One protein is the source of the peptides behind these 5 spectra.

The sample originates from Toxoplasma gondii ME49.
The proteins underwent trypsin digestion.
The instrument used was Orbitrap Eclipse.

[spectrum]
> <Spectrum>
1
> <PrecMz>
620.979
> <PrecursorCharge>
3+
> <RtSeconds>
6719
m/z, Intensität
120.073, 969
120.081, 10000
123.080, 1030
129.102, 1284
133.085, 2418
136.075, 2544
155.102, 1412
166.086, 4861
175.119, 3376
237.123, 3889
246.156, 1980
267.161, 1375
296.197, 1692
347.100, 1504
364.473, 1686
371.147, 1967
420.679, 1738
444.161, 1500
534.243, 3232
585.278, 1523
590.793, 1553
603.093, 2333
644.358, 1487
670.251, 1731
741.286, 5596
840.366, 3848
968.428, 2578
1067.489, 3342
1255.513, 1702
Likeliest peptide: C[+57.0215]ADPPEAVQVLVTMLAF
Reliability: near certain, 99%
Also possible: none close
Identified fragments: {"immonium F": 120.081, "y1": 166.086, "y2": 237.123, "b3": 347.100, "b4": 444.161, "b6": 670.251, "b7": 741.286, "b8": 840.366, "b9": 968.428, "b10": 1067.489}

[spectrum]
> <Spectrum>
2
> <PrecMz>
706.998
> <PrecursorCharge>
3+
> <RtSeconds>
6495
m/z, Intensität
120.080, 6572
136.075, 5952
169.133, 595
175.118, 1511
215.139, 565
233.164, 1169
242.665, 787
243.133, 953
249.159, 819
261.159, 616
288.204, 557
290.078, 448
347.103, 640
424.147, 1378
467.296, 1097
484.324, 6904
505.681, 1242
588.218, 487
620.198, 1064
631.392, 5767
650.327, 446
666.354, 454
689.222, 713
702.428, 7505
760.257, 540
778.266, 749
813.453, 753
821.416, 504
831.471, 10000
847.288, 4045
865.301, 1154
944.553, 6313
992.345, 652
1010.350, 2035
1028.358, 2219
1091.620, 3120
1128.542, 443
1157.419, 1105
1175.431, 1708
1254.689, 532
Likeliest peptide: C[+57.0215]EGSGESASYFLEAFPVLR
Reliability: near certain, 99%
Also possible: none close
Identified fragments: {"immonium F": 120.080, "immonium Y": 136.075, "y1": 175.118, "internal LE-CO": 215.139, "internal FL-CO": 233.164, "y4++": 242.665, "internal LE": 243.133, "internal FL": 261.159, "y2": 288.204, "b2": 290.078, "b3": 347.103, "y4-NH3": 467.296, "y4": 484.324, "b6": 620.198, "y5": 631.392, "b7-H2O": 689.222, "y6": 702.428, "b8-H2O": 760.257, "b8": 778.266, "y7-H2O": 813.453, "y7": 831.471, "b9-H2O": 847.288, "b9": 865.301, "y8": 944.553, "b10-H2O": 1010.350, "b10": 1028.358, "y9": 1091.620, "b11-H2O": 1157.419, "b11": 1175.431, "y10": 1254.689}

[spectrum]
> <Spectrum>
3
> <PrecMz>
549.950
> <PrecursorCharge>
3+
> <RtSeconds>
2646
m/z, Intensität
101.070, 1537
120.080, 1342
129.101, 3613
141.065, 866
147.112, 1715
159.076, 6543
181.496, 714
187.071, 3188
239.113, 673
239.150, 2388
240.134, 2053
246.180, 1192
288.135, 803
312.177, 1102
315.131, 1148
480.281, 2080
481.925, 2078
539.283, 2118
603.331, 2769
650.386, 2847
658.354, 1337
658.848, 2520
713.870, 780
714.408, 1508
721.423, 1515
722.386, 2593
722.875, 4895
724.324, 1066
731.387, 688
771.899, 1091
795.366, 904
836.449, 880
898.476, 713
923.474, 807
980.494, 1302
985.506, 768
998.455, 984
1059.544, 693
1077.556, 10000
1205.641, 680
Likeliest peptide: DAQQKPGSDAVASFVK
Reliability: near certain, 99%
Also possible: none close
Identified fragments: {"immonium Q": 101.070, "immonium F": 120.080, "y1-H2O": 129.101, "y1": 147.112, "a2": 159.076, "b2": 187.071, "y2": 246.180, "b3": 315.131, "y4": 480.281, "y11++": 539.283, "y12++": 603.331, "y6": 650.386, "y13-H2O++": 658.354, "y13-NH3++": 658.848, "y7": 721.423, "y14-H2O++": 722.386, "y14-NH3++": 722.875, "y14++": 731.387, "b8-NH3": 795.366, "y8": 836.449, "y9": 923.474, "y10": 980.494, "b10": 998.455, "y11-H2O": 1059.544, "y11": 1077.556, "y12": 1205.641}

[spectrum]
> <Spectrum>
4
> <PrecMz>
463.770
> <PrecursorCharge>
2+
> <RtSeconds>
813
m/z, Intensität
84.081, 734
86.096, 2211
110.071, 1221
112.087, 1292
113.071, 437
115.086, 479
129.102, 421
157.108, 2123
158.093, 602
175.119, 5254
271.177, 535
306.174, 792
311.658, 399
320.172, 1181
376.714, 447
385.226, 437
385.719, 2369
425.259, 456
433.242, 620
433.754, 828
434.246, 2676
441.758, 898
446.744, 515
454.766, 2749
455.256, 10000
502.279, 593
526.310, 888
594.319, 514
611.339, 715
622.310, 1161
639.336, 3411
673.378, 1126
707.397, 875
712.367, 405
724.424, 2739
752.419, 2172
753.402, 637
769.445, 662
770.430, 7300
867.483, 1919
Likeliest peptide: RPFTHIR
Reliability: near certain, 99%
Also possible: none close
Identified fragments: {"immonium L/I": 86.096, "immonium H": 110.071, "immonium R-NH3": 112.087, "y1-H2O": 157.108, "y1-NH3": 158.093, "y1": 175.119, "y2-NH3": 271.177, "b5-NH3++": 311.658, "b5++": 320.172, "b6++": 376.714, "y6++": 385.719, "y3": 425.259, "p-H2O++": 454.766, "p-NH3++": 455.256, "b4": 502.279, "y4": 526.310, "a5": 611.339, "b5-NH3": 622.310, "b5": 639.336, "y5": 673.378, "a6": 724.424, "b6": 752.419, "y6-NH3": 753.402, "y6": 770.430}

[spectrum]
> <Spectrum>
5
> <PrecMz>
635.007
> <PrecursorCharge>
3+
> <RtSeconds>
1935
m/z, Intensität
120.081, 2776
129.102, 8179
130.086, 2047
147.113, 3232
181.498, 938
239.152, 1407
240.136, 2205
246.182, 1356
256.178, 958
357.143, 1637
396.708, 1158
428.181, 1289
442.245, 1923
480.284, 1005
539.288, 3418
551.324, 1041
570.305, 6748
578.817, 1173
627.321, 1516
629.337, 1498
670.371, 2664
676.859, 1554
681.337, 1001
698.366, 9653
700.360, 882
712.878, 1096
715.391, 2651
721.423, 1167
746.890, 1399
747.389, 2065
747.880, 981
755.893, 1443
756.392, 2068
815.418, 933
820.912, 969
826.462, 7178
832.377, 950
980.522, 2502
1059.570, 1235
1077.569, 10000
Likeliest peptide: VRDAQQKPGSDAVASFVK
Reliability: near certain, 99%
Also possible: none close
Identified fragments: {"b2-NH3++": 120.081, "y1-H2O": 129.102, "y1-NH3": 130.086, "y1": 147.113, "b2-NH3": 239.152, "y2": 246.182, "b2": 256.178, "internal PGSD": 357.143, "internal PGSDA": 428.181, "b4": 442.245, "y4": 480.284, "y11++": 539.288, "y5": 551.324, "b5": 570.305, "b12++": 627.321, "p-NH3+++": 629.337, "a6": 670.371, "b13++": 676.859, "b6-NH3": 681.337, "b6": 698.366, "y7": 721.423, "b15-H2O++": 746.890, "b15-NH3++": 747.389, "b15++": 755.893, "b15++ iso1": 756.392, "y16-H2O++": 815.418, "b16-NH3++": 820.912, "b7": 826.462, "b9": 980.522, "y11-H2O": 1059.570, "y11": 1077.569}

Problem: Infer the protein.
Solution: RNA helicase-1 (TGME49_210370, A0A125YV61).

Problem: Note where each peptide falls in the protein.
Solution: RPFTHIR (100-106), VRDAQQKPGSDAVASFVK (149-166), DAQQKPGSDAVASFVK (151-166), CEGSGESASYFLEAFPVLR (227-245), CADPPEAVQVLVTMLAF (463-479).

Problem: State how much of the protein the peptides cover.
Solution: 13%, that is 61 of 479 residues.